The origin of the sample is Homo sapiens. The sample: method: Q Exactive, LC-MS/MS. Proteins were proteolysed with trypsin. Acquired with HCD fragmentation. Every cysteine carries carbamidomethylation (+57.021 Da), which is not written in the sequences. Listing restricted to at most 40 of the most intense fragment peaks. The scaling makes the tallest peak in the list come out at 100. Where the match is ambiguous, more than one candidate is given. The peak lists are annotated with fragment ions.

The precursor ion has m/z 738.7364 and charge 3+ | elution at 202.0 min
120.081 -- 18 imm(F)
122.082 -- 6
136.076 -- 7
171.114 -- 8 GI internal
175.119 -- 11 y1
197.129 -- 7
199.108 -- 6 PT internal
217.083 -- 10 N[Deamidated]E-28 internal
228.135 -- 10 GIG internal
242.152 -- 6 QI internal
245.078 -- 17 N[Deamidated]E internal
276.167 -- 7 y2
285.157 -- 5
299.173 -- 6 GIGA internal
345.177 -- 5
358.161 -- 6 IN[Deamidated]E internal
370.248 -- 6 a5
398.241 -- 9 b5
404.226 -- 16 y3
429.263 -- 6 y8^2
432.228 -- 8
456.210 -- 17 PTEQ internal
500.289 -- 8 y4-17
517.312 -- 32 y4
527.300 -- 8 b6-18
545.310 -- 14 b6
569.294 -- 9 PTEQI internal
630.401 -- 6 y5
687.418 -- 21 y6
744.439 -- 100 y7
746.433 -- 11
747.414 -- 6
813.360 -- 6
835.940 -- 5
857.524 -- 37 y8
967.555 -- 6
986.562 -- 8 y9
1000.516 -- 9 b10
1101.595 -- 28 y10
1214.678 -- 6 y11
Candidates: {"VGIGAFPTEQIN[Deamidated]EIGGLLQTR": "99%"}
Modified residues: deamidation on N12
Chemical formula: C98H160N26O32
Matched intensity: 86%
Protein: Adenylosuccinate synthetase isozyme 1 (ADSS1, Q8N142)
Species: Homo sapiens
Measured neutral mass: 2213.187 Da
Order taken from the database: V1-A5, P7-Q10